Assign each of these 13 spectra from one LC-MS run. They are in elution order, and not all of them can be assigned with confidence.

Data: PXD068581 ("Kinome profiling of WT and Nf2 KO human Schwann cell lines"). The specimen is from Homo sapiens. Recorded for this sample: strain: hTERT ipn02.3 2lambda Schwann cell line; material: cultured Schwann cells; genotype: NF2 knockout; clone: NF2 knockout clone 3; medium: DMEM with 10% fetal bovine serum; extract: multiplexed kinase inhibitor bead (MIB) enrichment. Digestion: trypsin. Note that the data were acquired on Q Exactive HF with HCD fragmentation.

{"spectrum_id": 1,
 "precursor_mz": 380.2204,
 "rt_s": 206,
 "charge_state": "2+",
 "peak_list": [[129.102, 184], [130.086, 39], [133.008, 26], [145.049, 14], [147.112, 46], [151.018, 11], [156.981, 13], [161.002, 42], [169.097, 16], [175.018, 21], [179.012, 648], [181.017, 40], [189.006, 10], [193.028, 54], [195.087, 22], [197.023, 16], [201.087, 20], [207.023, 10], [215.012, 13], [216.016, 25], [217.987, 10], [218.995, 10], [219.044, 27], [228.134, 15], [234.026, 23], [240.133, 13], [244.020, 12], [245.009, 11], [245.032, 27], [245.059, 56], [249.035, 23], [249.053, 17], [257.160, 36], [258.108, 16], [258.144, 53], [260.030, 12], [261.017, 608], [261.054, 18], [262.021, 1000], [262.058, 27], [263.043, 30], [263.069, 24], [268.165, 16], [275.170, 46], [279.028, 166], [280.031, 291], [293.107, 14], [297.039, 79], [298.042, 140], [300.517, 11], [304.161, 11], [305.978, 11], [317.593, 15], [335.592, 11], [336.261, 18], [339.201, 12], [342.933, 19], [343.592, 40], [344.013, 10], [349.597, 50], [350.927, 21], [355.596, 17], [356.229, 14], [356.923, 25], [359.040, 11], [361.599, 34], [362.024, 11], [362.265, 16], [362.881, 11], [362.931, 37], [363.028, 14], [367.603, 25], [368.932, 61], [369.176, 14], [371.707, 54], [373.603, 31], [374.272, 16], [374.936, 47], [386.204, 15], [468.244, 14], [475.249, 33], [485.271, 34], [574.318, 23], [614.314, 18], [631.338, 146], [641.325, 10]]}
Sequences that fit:
* KGVAEQK 90%
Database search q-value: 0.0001
Assigned peaks: y1-H2O = 129.102; y1-NH3 = 130.086; y1 = 147.112; b2-NH3 = 169.097; y2-H2O = 257.160; y2-NH3 = 258.144; b3-NH3 = 268.165; y2 = 275.170; b4-NH3 = 339.201; b4 = 356.229; p-NH3^2 = 371.707; y3-H2O = 386.204; b5-NH3 = 468.244; y4 = 475.249; b5 = 485.271; y5 = 574.318; y6-NH3 = 614.314; y6 = 631.338

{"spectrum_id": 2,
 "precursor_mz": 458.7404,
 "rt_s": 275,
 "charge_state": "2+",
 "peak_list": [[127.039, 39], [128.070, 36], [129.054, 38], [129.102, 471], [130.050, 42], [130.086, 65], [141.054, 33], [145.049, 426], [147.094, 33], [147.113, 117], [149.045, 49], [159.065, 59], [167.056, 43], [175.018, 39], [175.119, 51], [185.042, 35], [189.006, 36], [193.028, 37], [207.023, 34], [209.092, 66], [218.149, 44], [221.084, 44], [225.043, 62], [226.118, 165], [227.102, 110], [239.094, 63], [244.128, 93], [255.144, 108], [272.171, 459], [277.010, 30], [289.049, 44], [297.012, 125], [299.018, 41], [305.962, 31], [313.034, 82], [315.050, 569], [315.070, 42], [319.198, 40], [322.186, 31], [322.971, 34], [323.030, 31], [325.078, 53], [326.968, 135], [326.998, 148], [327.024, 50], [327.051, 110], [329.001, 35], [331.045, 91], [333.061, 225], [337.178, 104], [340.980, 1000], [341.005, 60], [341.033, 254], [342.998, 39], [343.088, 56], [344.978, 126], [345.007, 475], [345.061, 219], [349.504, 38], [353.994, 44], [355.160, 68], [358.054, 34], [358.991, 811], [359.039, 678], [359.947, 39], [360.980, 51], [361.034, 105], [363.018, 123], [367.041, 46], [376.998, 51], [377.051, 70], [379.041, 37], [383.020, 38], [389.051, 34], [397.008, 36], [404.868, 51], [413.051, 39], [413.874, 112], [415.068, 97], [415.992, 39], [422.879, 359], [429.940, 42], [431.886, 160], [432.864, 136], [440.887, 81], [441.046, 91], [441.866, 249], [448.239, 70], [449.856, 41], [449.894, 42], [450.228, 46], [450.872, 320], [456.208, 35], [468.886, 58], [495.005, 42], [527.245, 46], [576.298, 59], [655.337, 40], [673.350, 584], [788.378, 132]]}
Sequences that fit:
* KDPQETAK 90%
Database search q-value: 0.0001
Assigned peaks: y1-H2O = 129.102; y1-NH3 = 130.086; y1 = 147.113; y2 = 218.149; b2-H2O = 226.118; b2-NH3 = 227.102; b2 = 244.128; y3 = 319.198; y6^2 = 337.178; y4 = 448.239; p-NH3^2 = 450.228; y5 = 576.298; y6-H2O = 655.337; y6 = 673.350; y7 = 788.378

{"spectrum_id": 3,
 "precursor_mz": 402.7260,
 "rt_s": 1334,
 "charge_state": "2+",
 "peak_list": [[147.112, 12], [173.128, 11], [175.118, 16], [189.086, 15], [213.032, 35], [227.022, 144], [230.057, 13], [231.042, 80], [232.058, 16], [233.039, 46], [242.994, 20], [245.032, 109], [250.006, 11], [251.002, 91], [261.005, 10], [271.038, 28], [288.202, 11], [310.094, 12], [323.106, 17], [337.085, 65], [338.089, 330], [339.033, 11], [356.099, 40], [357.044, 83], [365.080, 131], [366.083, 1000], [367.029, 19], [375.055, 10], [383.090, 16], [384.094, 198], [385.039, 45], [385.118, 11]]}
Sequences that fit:
* TDSQILK 60%
Assigned peaks: y1 = 147.112; a2 = 189.086

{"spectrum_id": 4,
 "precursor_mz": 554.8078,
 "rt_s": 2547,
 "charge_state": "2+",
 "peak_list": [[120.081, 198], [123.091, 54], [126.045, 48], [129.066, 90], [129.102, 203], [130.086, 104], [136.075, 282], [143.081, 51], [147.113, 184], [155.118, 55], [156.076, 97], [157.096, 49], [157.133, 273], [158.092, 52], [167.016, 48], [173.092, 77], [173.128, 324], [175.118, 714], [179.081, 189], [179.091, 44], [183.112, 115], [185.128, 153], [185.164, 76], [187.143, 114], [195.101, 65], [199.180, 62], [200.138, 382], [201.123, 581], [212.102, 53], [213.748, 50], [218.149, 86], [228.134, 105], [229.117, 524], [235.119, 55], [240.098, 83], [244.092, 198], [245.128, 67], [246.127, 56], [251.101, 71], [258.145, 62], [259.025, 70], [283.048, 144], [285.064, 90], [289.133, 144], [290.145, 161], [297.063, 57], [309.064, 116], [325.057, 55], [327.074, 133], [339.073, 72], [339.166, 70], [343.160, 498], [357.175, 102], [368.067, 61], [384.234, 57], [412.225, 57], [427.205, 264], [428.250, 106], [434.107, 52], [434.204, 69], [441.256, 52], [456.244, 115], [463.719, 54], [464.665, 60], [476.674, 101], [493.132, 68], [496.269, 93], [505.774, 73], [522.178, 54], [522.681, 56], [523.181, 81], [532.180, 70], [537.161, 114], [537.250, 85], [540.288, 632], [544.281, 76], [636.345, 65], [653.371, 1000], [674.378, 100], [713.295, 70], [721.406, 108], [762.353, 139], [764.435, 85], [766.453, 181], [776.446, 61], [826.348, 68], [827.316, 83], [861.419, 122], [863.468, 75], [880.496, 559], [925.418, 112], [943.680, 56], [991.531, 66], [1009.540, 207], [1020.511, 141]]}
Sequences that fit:
* VENILLHDR 99%
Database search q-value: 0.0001
Assigned peaks: y1-NH3 = 158.092; y1 = 175.118; internal-NI-CO = 200.138; a2 = 201.123; internal-NI = 228.134; b2 = 229.117; internal-EN = 244.092; y2 = 290.145; internal-ENI-H2O = 339.166; b3 = 343.160; internal-ENI = 357.175; y3 = 427.205; a4 = 428.250; b4 = 456.244; y8-H2O^2 = 496.269; y4 = 540.288; y5-NH3 = 636.345; y5 = 653.371; y6 = 766.453; y7-NH3 = 863.468; y7 = 880.496; y8-H2O = 991.531; y8 = 1009.540

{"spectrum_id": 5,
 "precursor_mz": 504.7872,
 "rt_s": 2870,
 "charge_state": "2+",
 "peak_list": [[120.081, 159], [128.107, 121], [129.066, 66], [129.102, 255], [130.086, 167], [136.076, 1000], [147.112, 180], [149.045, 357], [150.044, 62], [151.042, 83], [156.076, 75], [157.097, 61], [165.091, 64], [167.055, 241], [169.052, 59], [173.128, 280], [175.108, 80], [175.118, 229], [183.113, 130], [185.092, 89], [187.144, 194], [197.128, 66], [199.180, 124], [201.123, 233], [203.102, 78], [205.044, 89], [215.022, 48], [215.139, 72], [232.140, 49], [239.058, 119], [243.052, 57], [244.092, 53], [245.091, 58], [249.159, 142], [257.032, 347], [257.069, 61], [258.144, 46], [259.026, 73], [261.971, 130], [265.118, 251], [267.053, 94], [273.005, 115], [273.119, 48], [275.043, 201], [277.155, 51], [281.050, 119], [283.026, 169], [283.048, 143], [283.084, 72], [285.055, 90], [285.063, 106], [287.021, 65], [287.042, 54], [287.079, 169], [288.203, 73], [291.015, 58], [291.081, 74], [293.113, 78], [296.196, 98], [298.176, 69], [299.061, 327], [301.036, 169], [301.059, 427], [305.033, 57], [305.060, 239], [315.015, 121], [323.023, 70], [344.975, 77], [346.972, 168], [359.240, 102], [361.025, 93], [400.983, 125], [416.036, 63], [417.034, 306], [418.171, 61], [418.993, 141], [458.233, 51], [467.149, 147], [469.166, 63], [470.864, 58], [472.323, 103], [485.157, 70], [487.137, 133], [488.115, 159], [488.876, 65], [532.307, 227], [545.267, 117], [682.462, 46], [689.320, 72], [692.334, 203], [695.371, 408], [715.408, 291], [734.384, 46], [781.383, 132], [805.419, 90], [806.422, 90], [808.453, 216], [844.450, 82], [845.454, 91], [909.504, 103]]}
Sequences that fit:
* VTLYGSQIK 99%
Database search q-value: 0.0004
Assigned peaks: y1-H2O = 129.102; y1-NH3 = 130.086; imm. Y = 136.076; y1 = 147.112; a2 = 173.128; b2-H2O = 183.113; b2 = 201.123; y5-NH3^2 = 258.144; internal-GSQ = 273.119; b3-H2O = 296.196; y5 = 532.307; y6 = 695.371; y7 = 808.453; b8-H2O = 844.450; y8 = 909.504

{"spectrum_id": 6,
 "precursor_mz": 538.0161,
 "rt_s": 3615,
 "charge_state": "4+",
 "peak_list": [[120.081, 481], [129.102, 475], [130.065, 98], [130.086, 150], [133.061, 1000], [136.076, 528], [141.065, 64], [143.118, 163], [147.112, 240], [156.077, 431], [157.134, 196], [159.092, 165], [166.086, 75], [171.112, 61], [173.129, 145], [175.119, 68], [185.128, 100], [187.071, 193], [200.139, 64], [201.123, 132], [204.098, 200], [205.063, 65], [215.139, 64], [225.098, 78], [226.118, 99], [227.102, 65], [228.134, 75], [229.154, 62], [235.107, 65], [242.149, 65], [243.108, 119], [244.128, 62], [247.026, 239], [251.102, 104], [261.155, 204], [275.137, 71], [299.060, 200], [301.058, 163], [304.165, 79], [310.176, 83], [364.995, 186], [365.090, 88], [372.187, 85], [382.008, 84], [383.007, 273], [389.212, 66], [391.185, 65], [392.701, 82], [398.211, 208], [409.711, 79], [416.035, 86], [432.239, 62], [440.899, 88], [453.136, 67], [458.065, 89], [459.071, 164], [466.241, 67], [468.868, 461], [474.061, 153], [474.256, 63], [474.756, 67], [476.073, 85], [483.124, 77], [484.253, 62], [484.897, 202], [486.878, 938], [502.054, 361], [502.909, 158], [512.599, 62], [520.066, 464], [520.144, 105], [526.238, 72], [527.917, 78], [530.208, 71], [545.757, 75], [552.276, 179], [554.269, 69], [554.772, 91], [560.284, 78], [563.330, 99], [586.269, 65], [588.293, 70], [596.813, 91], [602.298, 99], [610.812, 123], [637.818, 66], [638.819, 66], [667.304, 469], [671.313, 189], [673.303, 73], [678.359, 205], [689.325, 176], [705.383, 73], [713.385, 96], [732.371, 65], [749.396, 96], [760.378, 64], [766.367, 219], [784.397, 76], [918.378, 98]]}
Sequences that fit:
* M(ox)GDFGSIHRPGIVVDYQNK 99%
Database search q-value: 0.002
Assigned peaks: imm. F = 120.081; y1-H2O = 129.102; y1-NH3 = 130.086; imm. Y = 136.076; b2-CH4SO = 141.065; y1 = 147.112; b2 = 205.063; y2-NH3 = 244.128; y2 = 261.155; y3-NH3 = 372.187; y3 = 389.212; b11^3 = 391.185; y4 = 552.276; b11^2 = 586.269; y5 = 667.304; y12^2 = 713.385; y6 = 766.367

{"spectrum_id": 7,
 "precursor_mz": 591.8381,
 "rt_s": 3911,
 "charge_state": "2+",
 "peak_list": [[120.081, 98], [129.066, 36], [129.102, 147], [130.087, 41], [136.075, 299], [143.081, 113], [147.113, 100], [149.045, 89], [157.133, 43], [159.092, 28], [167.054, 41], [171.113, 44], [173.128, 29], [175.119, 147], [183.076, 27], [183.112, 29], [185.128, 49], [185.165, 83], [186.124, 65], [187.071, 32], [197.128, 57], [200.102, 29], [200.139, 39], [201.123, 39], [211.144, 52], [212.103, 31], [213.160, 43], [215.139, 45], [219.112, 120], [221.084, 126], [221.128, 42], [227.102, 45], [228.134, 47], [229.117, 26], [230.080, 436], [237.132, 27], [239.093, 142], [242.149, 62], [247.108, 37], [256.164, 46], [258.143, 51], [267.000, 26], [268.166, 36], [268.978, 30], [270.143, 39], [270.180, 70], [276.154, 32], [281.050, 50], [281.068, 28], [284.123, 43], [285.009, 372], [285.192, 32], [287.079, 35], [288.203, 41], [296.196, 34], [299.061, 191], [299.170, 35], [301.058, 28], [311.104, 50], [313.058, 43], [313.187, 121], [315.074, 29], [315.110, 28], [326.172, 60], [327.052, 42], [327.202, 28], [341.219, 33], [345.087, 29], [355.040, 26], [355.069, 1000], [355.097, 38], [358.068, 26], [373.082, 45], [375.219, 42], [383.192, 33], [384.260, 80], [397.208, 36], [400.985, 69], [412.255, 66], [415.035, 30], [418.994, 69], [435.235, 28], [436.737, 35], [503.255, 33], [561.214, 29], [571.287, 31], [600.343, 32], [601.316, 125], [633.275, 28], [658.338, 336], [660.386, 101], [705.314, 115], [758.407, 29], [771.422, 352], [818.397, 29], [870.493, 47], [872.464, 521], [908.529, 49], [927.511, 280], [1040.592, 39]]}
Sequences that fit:
* AALGVLGPEVEK 99%
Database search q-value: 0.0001
Assigned peaks: y1-H2O = 129.102; y1-NH3 = 130.087; b2 = 143.081; y1 = 147.113; internal-ALG = 242.149; b3 = 256.164; y2-H2O = 258.143; internal-LGP = 268.166; internal-LGV = 270.180; y2 = 276.154; internal-GPE = 284.123; a4 = 285.192; b4 = 313.187; internal-PEV = 326.172; internal-GVLG = 327.202; internal-ALGV = 341.219; y3 = 375.219; internal-GPEV = 383.192; a5 = 384.260; internal-LGPE = 397.208; b5 = 412.255; y5 = 601.316; y6 = 658.338; y7 = 771.422; y8 = 870.493; y9 = 927.511; y10 = 1040.592

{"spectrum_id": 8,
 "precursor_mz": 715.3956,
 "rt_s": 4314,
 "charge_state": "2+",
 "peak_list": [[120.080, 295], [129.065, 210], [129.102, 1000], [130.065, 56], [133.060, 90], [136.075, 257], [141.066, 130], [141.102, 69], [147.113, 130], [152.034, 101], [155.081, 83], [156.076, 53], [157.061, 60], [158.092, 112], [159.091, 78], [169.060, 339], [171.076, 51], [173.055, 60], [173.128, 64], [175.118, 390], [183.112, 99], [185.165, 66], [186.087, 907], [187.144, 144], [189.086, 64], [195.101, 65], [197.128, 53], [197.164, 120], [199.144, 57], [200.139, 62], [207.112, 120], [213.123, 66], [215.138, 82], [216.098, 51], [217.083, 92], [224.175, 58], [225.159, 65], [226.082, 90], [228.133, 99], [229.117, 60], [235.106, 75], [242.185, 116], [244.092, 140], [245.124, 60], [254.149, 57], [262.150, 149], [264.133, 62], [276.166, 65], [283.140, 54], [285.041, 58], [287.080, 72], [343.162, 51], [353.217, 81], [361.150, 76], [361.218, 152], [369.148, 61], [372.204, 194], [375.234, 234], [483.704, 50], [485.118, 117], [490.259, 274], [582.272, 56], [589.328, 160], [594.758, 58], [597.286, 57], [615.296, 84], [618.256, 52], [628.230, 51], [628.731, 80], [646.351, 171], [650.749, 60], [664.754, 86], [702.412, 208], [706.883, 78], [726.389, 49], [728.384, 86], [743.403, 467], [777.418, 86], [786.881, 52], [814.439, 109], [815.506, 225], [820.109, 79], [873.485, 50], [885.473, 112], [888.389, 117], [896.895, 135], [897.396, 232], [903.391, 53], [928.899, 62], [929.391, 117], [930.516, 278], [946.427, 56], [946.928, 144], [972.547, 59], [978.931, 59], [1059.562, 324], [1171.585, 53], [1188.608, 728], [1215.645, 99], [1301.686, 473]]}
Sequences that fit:
* KLEEDLLVEVSR 99%
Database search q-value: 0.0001
Assigned peaks: y1-NH3 = 158.092; y1 = 175.118; b2-H2O = 224.175; b2-NH3 = 225.159; b2 = 242.185; y2-NH3 = 245.124; y2 = 262.150; b3-H2O = 353.217; y3 = 361.218; y4 = 490.259; y5 = 589.328; b5-H2O = 597.286; b5 = 615.296; y6 = 702.412; p-NH3^2 = 706.883; b6 = 728.384; y8 = 930.516; y9 = 1059.562; y10-NH3 = 1171.585; y10 = 1188.608; y11 = 1301.686

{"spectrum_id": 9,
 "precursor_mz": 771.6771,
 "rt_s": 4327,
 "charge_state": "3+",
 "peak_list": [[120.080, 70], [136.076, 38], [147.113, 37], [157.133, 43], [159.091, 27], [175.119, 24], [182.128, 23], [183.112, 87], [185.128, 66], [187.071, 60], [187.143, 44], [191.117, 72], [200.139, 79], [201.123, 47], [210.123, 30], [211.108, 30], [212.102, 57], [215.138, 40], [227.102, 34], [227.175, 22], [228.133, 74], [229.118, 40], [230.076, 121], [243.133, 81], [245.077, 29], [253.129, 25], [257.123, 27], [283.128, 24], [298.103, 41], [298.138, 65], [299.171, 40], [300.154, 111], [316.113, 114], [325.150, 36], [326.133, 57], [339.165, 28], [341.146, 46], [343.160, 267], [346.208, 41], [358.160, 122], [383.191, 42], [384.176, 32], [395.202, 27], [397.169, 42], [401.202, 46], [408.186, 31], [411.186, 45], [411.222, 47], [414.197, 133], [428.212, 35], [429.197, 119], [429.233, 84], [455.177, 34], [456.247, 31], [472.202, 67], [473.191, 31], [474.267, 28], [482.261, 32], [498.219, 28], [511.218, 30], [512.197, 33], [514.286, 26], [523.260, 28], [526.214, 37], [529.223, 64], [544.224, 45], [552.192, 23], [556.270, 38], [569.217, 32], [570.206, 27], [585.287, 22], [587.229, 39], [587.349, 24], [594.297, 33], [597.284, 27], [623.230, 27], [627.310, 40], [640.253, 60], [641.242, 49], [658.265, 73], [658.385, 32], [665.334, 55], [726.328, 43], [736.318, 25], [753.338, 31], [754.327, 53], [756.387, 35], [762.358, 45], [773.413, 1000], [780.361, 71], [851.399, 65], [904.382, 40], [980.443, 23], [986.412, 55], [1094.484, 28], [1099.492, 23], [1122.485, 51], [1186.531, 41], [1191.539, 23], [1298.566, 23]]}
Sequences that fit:
* AFPEHFTYEPNEADAAQGYR 90%
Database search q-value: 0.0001
Assigned peaks: imm. F = 120.080; imm. Y = 136.076; y1 = 175.119; a2 = 191.117; y3 = 395.202; y4 = 523.260; y5 = 594.297; y6 = 665.334; y7-H2O = 762.358; y7 = 780.361; y8 = 851.399; y9 = 980.443; y10 = 1094.484; b9 = 1122.485; y11 = 1191.539

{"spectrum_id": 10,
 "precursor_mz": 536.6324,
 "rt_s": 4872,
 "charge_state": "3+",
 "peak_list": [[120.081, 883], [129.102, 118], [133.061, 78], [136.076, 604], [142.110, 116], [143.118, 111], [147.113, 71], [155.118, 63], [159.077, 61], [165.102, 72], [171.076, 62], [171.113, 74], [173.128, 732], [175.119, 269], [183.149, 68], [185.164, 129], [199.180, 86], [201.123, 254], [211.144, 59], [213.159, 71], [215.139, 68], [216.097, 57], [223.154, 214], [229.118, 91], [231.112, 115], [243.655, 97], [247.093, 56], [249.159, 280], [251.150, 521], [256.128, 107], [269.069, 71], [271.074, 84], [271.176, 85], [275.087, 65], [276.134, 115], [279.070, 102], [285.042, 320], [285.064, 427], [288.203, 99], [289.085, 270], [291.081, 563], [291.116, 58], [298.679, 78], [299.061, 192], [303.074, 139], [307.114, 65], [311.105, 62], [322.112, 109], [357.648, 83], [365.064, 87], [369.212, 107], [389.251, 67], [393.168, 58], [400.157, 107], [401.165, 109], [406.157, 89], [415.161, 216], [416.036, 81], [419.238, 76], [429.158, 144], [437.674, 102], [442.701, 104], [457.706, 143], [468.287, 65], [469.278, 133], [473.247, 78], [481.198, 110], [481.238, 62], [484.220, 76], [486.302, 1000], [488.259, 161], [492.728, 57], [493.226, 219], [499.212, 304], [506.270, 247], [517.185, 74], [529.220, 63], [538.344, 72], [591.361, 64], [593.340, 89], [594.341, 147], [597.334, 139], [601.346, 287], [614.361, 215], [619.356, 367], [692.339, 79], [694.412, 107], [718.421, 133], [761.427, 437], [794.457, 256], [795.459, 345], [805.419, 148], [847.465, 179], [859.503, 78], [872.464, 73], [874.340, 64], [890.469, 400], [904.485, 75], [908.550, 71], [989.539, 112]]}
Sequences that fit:
* HLPASIVEFQPTLR 99%
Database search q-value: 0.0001
Assigned peaks: imm. F = 120.081; y1 = 175.119; a2 = 223.154; y4^2 = 243.655; b2 = 251.150; internal-PAS = 256.128; y2-NH3 = 271.176; y2 = 288.203; y5-H2O^2 = 298.679; internal-LPAS = 369.212; y3 = 389.251; b4 = 419.238; y4-H2O = 468.287; y4-NH3 = 469.278; y4 = 486.302; b5-H2O = 488.259; b5 = 506.270; a6 = 591.361; y5-NH3 = 597.334; b6-H2O = 601.346; y5 = 614.361; b6 = 619.356; b7 = 718.421; y6 = 761.427; b8 = 847.465; y7-H2O = 872.464; y7 = 890.469; y8 = 989.539

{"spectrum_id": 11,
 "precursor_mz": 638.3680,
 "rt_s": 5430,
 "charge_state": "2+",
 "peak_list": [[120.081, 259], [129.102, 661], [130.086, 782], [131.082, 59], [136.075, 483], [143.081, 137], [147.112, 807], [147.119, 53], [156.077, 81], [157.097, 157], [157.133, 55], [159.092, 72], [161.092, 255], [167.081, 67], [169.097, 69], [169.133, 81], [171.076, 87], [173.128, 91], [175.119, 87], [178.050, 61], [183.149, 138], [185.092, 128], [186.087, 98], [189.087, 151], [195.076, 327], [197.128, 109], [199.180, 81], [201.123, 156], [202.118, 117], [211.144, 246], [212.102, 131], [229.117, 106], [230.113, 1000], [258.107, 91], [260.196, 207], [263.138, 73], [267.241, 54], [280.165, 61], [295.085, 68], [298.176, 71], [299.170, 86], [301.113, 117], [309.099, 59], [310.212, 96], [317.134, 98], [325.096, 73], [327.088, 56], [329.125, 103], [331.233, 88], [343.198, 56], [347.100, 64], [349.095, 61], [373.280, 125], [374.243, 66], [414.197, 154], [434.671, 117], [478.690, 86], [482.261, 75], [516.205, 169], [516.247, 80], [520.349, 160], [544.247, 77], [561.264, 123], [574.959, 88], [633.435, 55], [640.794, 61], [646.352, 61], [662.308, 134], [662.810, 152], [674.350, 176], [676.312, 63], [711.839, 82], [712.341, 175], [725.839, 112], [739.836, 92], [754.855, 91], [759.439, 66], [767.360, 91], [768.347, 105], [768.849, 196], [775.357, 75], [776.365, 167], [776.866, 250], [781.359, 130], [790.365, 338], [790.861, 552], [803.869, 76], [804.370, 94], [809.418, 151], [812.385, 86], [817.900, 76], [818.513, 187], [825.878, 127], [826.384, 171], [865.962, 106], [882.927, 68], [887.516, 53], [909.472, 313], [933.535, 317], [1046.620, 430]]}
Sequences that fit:
* TQIDGQLFLIK 99%
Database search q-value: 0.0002
Assigned peaks: imm. F = 120.081; y1-H2O = 129.102; y1-NH3 = 130.086; y1 = 147.112; a2 = 202.118; b2-H2O = 212.102; b2 = 230.113; y2 = 260.196; internal-GQL = 299.170; internal-DGQ = 301.113; b3 = 343.198; y3 = 373.280; internal-LFL = 374.243; internal-QIDG = 414.197; y4 = 520.349; y5 = 633.435; y7 = 818.513; y8 = 933.535; y9 = 1046.620

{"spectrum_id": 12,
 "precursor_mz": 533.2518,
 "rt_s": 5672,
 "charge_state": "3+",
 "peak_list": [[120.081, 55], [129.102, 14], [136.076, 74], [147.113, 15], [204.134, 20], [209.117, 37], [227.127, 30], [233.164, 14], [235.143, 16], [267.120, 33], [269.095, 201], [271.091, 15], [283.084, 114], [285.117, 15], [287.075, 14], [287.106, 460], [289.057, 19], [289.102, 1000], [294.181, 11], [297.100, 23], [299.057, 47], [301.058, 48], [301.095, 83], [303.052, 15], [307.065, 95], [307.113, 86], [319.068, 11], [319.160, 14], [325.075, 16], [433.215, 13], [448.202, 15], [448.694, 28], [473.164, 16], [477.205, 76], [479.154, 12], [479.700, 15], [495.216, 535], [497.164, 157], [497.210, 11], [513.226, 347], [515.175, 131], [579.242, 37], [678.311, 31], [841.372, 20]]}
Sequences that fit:
* EGDVGSLVYVMEDGK 90%
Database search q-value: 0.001
Assigned peaks: y1-H2O = 129.102; imm. Y = 136.076; y1 = 147.113; y2 = 204.134; y3 = 319.160; y4 = 448.202; y5 = 579.242; y6 = 678.311; y7 = 841.372

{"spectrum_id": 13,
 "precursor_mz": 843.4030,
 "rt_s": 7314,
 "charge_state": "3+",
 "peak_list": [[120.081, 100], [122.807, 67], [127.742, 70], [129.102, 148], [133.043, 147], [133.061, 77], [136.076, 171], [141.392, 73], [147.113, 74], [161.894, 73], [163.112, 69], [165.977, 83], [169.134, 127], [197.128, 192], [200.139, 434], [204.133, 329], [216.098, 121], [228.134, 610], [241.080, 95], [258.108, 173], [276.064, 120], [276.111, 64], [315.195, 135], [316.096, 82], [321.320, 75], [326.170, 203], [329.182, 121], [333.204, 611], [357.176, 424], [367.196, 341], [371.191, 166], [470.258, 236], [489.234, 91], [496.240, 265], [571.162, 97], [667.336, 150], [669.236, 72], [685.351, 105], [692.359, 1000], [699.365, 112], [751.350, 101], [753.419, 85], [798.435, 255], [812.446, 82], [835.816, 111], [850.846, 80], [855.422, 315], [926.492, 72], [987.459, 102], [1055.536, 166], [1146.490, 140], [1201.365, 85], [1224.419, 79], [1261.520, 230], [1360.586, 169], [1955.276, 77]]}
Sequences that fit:
* NLELSQIQEIVDC(cam)MYPVEYGK 99%
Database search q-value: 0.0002
Assigned peaks: y1-H2O = 129.102; imm. C(cam) = 133.043; imm. Y = 136.076; y1 = 147.113; internal-PV-CO = 169.134; internal-PV = 197.128; a2 = 200.139; y2 = 204.133; internal-SQ = 216.098; b2 = 228.134; internal-QE = 258.108; internal-DC(cam) = 276.064; internal-PVE = 326.170; a3 = 329.182; b3 = 357.176; y3 = 367.196; internal-IQE = 371.191; b4 = 470.258; internal-YPVE = 489.234; y4 = 496.240; b6-H2O = 667.336; b6 = 685.351; y6 = 692.359; b7 = 798.435; y7 = 855.422; b8 = 926.492; b9 = 1055.536; y9 = 1146.490; y10 = 1261.520; y11 = 1360.586